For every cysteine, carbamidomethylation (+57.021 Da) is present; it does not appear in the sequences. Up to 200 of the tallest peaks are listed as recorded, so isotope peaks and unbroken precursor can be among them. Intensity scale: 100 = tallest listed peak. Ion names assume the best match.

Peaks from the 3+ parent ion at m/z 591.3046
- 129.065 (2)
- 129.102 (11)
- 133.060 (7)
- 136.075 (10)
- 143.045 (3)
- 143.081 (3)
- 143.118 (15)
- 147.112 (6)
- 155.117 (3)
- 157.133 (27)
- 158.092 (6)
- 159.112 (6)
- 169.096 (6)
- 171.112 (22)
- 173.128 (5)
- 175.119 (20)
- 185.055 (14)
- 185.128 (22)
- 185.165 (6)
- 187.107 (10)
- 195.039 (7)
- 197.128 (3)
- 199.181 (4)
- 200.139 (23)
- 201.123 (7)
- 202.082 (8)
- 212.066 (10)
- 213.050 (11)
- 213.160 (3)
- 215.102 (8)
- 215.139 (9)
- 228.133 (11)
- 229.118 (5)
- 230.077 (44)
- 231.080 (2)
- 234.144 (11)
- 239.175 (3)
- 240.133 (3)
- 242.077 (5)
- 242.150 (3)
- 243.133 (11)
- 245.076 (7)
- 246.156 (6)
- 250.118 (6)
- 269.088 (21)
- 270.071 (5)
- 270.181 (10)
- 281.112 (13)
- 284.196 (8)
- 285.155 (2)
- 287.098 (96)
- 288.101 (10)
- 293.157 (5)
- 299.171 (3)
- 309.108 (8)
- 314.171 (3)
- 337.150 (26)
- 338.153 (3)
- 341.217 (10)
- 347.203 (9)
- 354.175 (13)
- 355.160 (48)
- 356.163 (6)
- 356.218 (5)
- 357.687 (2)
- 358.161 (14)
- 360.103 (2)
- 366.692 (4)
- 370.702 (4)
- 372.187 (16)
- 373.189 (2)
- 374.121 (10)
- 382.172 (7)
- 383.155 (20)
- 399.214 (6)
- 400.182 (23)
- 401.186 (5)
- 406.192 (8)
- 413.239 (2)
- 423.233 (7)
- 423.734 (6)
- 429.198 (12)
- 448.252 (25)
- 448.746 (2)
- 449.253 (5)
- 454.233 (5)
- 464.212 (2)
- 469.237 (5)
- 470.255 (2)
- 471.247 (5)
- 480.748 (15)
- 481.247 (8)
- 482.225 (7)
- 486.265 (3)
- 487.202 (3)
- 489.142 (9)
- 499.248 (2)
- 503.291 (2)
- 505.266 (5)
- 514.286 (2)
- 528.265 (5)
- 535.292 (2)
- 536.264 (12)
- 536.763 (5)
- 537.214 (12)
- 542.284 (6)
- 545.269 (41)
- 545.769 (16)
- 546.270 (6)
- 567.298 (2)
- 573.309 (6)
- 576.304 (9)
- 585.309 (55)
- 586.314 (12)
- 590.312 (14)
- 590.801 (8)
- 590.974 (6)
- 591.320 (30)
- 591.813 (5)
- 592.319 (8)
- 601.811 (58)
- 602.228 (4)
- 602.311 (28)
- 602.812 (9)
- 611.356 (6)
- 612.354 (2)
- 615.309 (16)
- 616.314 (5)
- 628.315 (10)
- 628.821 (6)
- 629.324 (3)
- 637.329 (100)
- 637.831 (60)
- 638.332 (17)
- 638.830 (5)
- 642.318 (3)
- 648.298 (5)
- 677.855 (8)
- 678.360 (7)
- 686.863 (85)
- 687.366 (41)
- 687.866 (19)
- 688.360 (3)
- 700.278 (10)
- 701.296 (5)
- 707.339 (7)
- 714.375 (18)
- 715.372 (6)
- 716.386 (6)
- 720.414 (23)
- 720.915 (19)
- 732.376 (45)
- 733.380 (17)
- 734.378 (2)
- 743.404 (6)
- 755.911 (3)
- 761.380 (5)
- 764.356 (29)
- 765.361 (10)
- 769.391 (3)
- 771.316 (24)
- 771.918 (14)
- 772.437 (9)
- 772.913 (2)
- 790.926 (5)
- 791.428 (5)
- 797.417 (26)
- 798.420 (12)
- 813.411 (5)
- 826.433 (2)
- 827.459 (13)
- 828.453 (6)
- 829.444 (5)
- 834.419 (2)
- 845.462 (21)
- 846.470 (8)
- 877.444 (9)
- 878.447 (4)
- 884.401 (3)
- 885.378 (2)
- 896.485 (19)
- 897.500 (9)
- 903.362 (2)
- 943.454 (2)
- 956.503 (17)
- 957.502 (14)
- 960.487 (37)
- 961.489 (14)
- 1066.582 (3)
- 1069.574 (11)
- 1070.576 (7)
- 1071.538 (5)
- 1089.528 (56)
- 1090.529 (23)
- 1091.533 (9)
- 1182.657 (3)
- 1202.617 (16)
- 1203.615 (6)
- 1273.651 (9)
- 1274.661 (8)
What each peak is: y1 +R (175.119), y2 +A (246.156), y3 +T (347.203), y4 +T (448.252), y5 +H (585.309), y5 2+ (293.157), y6 +F (732.376), y6 2+ (366.692), y7 +L (845.462), y7 2+ (423.233), y8 +D (960.487), y8 2+ (480.748), y9 +E (1089.528), y9 2+ (545.269), y10 +I (1202.617), y10 2+ (601.811), y11 +A (1273.651), y11 2+ (637.329), y12 2+ +V (686.863), y13 2+ +L (743.404), y14 2+ +G (771.918), b2 +DN (230.077), b3 +G (287.098), b4 +L (400.182), b5 +V (499.248), y1-NH3 (158.092), y5-H2O (567.298), y6-H2O 2+ (357.687), y8-NH3 (943.454), y9-H2O 2+ (536.264), y12-H2O 2+ (677.855), b2-H2O (212.066), b2-NH3 (213.050), b3-H2O (269.088), b3-NH3 (270.071), b4-H2O (382.172), b4-NH3 (383.155), b5-NH3 (482.225), a2 (202.082), a4 (372.187), internal-GL-CO (143.118), internal-AI-CO (157.133), internal-GL (171.112), internal-AI (185.128), internal-LV-CO (185.165), internal-DL-CO (201.123), internal-LV (213.160), internal-IE-CO (215.139), internal-DL (229.118), internal-IE (243.133), internal-ED (245.076), internal-GLV (270.181), internal-LVA (284.196), internal-NGL (285.155), internal-AIE (314.171), internal-GLVA (341.217), internal-IED (358.161), internal-VAIE (413.239), internal-AIED (429.198), internal-IEDL (471.247), b2 M+1 (231.080), b3 M+1 (288.101), a4 M+1 (373.189), b4 M+1 (401.186), y7 2+ M+1 (423.734), y4 M+1 (449.253), y8 2+ M+1 (481.247), y9-H2O 2+ M+1 (536.763), y9 2+ M+1 (545.769), y9 2+ M+2 (546.270), y5 M+1 (586.314), y10 2+ M+1 (602.311), y10 2+ M+2 (602.812), y11 2+ M+1 (637.831), y11 2+ M+2 (638.332), y11 2+ M+3 (638.830), y12-H2O 2+ M+1 (678.360), y12 2+ M+1 (687.366), y12 2+ M+2 (687.866), y6 M+1 (733.380), y6 M+2 (734.378), y7 M+1 (846.470), y8 M+1 (961.489), y9 M+1 (1090.529), y9 M+2 (1091.533), y10 M+1 (1203.615), y11 M+1 (1274.661)
Assignment: DNGLVAIEDLFHTTAR
Conf.: 99%
Mass error: +1.1 ppm | Explained intensity: 62% | Backbone bonds with an ion: 14 of 15 | Neutral mass: 1770.892 Da | Residues whose order the peaks leave open: D1-N2

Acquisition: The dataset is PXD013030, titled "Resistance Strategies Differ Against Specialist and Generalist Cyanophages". Experimental condition: organism: Synechococcus; treatment: uninfected. Proteolysis was carried out with trypsin. The instrument was Q Exactive, and the fragmentation method was HCD.